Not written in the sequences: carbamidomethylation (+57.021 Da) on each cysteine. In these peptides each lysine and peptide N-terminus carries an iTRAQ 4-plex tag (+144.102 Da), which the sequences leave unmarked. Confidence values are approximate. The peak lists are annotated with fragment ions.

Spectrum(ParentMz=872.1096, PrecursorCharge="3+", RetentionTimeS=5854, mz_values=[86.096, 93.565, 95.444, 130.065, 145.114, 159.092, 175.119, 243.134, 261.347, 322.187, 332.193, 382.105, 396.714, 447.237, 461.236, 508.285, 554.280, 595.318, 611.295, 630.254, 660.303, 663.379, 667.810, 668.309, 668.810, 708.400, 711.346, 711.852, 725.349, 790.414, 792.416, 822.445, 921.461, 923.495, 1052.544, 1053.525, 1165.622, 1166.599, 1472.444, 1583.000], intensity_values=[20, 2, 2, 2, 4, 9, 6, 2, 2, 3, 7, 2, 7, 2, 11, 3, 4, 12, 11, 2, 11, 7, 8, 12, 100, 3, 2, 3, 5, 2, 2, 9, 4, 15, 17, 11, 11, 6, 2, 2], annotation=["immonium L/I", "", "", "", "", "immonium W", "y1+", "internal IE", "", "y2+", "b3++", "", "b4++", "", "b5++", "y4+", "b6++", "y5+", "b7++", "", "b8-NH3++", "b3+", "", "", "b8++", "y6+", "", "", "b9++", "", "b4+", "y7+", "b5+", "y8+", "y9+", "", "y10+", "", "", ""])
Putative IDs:
1. MKDEEWNDIIETNLSSVFR 99%
Molecular formula: C109[13C]6H180N28[15N]2O37S
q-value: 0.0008
Order not fixed by the main ion series: M1-D3, S16-V17

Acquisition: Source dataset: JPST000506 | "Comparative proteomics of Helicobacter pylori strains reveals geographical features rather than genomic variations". Conditions of this sample: organism: Helicobacter pylori. Peptides were produced with trypsin as the protease.